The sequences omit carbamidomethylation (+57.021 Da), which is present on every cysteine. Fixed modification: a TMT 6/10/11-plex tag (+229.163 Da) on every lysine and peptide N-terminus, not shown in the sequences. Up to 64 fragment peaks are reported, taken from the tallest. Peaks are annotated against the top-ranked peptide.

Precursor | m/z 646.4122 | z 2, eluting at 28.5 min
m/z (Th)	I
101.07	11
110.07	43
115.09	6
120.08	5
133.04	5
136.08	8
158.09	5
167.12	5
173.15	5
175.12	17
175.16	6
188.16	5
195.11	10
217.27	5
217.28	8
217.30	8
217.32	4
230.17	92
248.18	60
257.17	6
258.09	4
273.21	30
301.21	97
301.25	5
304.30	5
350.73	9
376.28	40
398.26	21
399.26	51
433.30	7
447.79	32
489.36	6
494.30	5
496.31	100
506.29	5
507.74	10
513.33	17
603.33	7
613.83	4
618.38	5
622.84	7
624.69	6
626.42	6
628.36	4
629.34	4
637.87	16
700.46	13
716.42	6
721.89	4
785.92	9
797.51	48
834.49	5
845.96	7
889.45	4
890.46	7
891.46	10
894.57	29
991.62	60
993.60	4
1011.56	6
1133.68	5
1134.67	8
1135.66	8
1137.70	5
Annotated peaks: 376.28 [y1], 489.36 [y2], 700.46 [y4], 350.73 [y4++], 797.51 [y5], 399.26 [y5++], 894.57 [y6], 447.79 [y6++], 991.62 [y7], 496.31 [y7++], 301.21 [b1], 398.26 [b2], 273.21 [a1], 167.12 [internal PP-CO], 195.11 [internal PP], 230.17 [intact tag]
ID: APPPPNLK (prob. 98%)
Modifications: only the fixed ones | Molecular formula: C55[13C]8H104N12[15N]2O14 | Monoisotopic mass: 1290.8066 Da | Intensity explained: 61% | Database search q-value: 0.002 | From protein: Crumbs homolog 3 (Drosophila) (Crb3, Q4V8I0) | Location: 99-106 | Neutral mass: 1290.810 Da

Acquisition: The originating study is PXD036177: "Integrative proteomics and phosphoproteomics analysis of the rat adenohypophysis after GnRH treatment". The sample was taken from Rattus norvegicus. Experimental condition: material: adenohypophysis; multiplexed conditions: negative control and GnRH (gonadorelin) treated. Digestion protease: trypsin. The instrument in this experiment was Q Exactive HF; ions were fragmented by HCD.